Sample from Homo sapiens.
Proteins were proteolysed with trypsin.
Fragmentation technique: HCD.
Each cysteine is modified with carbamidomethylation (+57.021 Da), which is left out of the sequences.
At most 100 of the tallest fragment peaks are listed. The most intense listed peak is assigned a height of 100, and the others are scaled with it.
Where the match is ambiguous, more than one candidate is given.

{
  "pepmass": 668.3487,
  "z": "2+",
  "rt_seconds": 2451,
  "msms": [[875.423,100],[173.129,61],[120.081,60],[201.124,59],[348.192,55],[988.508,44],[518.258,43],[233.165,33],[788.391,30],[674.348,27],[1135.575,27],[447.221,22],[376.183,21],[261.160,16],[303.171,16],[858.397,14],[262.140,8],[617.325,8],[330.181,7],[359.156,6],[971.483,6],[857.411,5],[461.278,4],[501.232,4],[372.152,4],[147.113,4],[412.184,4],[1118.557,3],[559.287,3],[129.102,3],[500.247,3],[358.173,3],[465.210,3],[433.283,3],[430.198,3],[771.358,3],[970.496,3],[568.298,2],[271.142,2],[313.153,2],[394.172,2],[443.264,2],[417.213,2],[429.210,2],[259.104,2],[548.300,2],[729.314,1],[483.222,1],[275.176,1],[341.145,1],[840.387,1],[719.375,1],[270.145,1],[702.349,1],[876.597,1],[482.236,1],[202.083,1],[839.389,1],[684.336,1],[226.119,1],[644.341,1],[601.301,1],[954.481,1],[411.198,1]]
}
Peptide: SLFLSNGVAANDK
Match probability: 99%
Monoisotopic mass: 1334.6830 Da
Precursor mass error: -0.1 ppm
Explained intensity: 94%
Cleavages seen: 11 of 12
From protein: Dual specificity protein phosphatase 21 (DUSP21, Q9H596)
Residues: 28-40
Species: Homo sapiens
Measured neutral mass: 1334.683 Da
What each peak is:
imm. F	120.081
y1-H2O	129.102
y1	147.113
a2	173.129
b2	201.124
internal-SN	202.083
internal-LF-CO	233.165
internal-SNG	259.104
internal-LF	261.160
y2	262.140
internal-NGV	271.142
b3-H2O	330.181
b3	348.192
y3-H2O	358.173
y3-NH3	359.156
internal-AAND	372.152
y3	376.183
y4-H2O	429.210
y4-NH3	430.198
a4	433.283
b4-H2O	443.264
y4	447.221
b4	461.278
y5-H2O	500.247
y5-NH3	501.232
y5	518.258
y11-H2O++	559.287
y11++	568.298
y6	617.325
b6-H2O	644.341
y7	674.348
b7-NH3	702.349
b7	719.375
y8-NH3	771.358
y8	788.391
y9-H2O	857.411
y9-NH3	858.397
y9	875.423
y10-H2O	970.496
y10-NH3	971.483
y10	988.508
y11-NH3	1118.557
y11	1135.575